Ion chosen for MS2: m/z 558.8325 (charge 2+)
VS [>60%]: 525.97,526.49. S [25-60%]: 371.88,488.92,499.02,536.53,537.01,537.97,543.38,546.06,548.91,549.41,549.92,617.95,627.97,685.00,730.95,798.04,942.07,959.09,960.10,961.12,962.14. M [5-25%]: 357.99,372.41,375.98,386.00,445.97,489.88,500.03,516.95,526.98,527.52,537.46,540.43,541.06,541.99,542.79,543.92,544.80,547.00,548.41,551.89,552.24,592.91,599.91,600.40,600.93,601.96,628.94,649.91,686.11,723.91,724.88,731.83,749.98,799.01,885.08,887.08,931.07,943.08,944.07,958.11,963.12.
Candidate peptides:
#1 (+229.16)-GVLQ(+0.98)GLSGR - very high, 98%
PTMs: a TMT 6/10/11-plex tag on the N-terminus and deamidation on Q4
Molecular formula: C45[13C]4H86N13[15N]O15
Monoisotopic mass: 1115.6502 Da
Error: +0.3 ppm
Bonds covered: 7 of 8
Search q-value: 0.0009
Protein: EMILIN-1 (EMILIN1, Q9Y6C2)
Residues: 197-205
Species: Homo sapiens
Stretches of unproven order: G1-V2
Ions assigned: [(357.99, "a2"), (386.00, "b2"), (488.92, "y5"), (489.88, "y5 13C"), (499.02, "b3"), (500.03, "b3 13C"), (549.41, "precursor-H2O(2+)"), (599.91, "y6-H2O"), (617.95, "y6"), (627.97, "b4"), (628.94, "b4 13C"), (685.00, "b5"), (686.11, "b5 13C"), (730.95, "y7"), (731.83, "y7 13C"), (798.04, "b6"), (799.01, "b6 13C"), (885.08, "b7"), (942.07, "b8"), (943.08, "b8 13C")]

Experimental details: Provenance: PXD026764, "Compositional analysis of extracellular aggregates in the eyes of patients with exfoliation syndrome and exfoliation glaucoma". Source organism: Homo sapiens. Lens capsule and aqueous humor from cataract surgery patients with exfoliation syndrome or exfoliation glaucoma were compared with cataract controls using TMT proteomics. The aim was to define the composition of exfoliation material and find biomarkers. Sample conditions: material: lens capsule; fraction: 23% acetonitrile elution step. Protein cleavage by trypsin. Instrument: Orbitrap Fusion, CID. Expect fragment mass errors of up to 0.5 m/z.